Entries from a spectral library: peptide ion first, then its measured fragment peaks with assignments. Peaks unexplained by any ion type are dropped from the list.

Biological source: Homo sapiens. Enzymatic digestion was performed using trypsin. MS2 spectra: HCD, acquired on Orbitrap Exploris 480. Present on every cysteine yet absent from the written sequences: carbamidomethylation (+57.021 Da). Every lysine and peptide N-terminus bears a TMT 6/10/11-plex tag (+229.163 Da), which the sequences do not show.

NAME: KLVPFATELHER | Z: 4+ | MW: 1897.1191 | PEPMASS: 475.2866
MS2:
{110.071, 218} <imm(H)>
{120.081, 99} <imm(F)>
{175.119, 165} <y1>
{221.113, 100} <y3^2>
{230.170, 254} <intact tag>
{251.150, 42} <int LH>
{277.655, 40} <y4^2>
{294.219, 47} <b1^2>
{304.161, 108} <y2>
{350.760, 328} <b2^2>
{400.294, 999} <b3^2>
{424.196, 49} <y3-17>
{441.221, 227} <y3>
{448.822, 65} <b4^2>
{522.354, 449} <b5^2>
{554.305, 209} <y4>
{557.872, 186} <b6^2>
{599.390, 77} <b7-18^2>
{608.399, 53} <b7^2>
{683.345, 156} <y5>
{700.514, 58} <b2>
{784.398, 138} <y6>
{799.580, 110} <b3>
{855.433, 68} <y7>
Confidence: 99%